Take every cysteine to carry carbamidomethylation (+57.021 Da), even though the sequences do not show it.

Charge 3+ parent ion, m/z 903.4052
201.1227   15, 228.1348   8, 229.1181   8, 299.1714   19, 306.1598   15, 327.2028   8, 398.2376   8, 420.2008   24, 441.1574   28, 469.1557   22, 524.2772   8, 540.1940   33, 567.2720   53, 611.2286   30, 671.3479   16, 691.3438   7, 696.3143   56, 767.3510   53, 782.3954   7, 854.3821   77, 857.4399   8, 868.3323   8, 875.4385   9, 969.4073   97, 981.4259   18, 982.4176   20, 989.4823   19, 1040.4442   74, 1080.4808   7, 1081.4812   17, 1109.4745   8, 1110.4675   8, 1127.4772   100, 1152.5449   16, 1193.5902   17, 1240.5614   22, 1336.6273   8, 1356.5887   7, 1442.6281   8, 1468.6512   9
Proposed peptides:
#1 AVVGAGSFWNYNSDLSADSAEFNMR 0.99
Mods: none
Elemental formula: C118H170N32O40S
Backbone bonds with an ion: 16 of 24
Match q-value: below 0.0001
Protein's organism: Nematostella vectensis
Residues whose order the peaks leave open: A1-G4, G6-W9, S13-D14, M24-R25
Matched peaks:
ion	m/z
y2	306.1598
y3	420.2008
y4	567.2720
y5	696.3143
y6	767.3510
y7	854.3821
y8	969.4073
y9	1040.4442
y10	1127.4772
y11	1240.5614
y13	1442.6281
b4	327.2028
b5	398.2376
b9	875.4385
b10	989.4823
b11	1152.5449
b14	1468.6512
y10-18	1109.4745
b7-18	524.2772
b8-18	671.3479
int. LS	201.1227
int. VGA	228.1348
int. DL	229.1181

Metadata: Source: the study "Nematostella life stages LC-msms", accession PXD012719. Organism(s): Nematostella vectensis. Digestion protease: trypsin. Run on Q Exactive, fragmented with HCD.